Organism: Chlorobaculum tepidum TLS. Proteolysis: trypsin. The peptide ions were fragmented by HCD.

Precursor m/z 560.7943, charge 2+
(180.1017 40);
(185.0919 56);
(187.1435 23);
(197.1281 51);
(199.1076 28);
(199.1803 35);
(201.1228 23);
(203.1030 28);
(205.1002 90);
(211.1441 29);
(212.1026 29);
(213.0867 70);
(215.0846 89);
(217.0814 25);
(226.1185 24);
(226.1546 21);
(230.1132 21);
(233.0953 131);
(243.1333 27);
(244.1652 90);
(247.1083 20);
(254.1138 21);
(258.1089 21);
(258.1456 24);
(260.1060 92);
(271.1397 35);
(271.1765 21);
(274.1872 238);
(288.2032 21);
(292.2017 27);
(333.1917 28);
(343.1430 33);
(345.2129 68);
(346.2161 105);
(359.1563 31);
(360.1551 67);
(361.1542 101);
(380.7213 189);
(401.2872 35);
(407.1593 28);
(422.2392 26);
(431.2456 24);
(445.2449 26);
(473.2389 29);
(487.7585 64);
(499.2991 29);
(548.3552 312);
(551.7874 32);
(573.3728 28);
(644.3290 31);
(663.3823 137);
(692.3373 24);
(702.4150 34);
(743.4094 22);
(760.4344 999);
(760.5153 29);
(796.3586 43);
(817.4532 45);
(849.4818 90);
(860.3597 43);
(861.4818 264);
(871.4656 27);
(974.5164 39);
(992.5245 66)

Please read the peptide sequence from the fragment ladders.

Neutral precursor mass: 1119.574 Da, from m/z 560.7943 at charge 2+.

y series, reading in from the C-terminus, initial value water plus a proton (19.018):
y2 288.2032: +269.1854 = possibly L/I + R
y3 401.2872: +113.0840 = L/I
y4 548.3552: +147.0680 = F
y5 663.3823: +115.0271 = D
y6 760.4344: +97.0521 = P
y7 861.4818: +101.0474 = T
y8 992.5245: +131.0427 = M
Delta mass, final y ion to intact peptide (MH+): 128.06 = possibly Q, or A + G

For the b series, read from the N-terminus and start from a proton (1.007):
b(n) 260.1060: +259.0987 = possibly C + R, or M + Q
b(n) 361.1542: +101.0482 = T

Result: <gap 128.06>MTPDFL<gap 269.1854>, incomplete where a mass is shown. Any L could be I.

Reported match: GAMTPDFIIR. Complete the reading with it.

GA accounts for the 128.06 gap (calc. 128.059).
IR accounts for the 269.1854 gap (calc. 269.185).
The peptide's calculated mass is 1119.575 Da.

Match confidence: high, 99%
What each peak is: 760.4344 = y6 | 548.3552 = y4 | 861.4818 = y7 | 380.7213 = y6^2 | 663.3823 = y5 | 233.0953 = internal MT | 361.1542 = b4 | 260.1060 = b3 | 205.1002 = internal MT-CO | 215.0846 = internal MT-H2O | 213.0867 = internal PD | 360.1551 = internal PDF | 992.5245 = y8 | 487.7585 = y8-H2O^2 | 185.0919 = internal PD-CO | 974.5164 = y8-H2O | 401.2872 = y3 | 343.1430 = b4-H2O | 551.7874 = parent-H2O^2 | 473.2389 = internal PDFI | 199.1076 = internal TP | 422.2392 = y7-H2O^2 | 431.2456 = y7^2 | 743.4094 = y6-NH3 | 271.1765 = y2-NH3 | 288.2032 = y2
Further peaks fit a co-eluting peptide: NGVFESVLVR [z=2] - 271.1397 = b3 | 274.1872 = y2 | 573.3728 = y5 | 702.4150 = y6 | 849.4818 = y7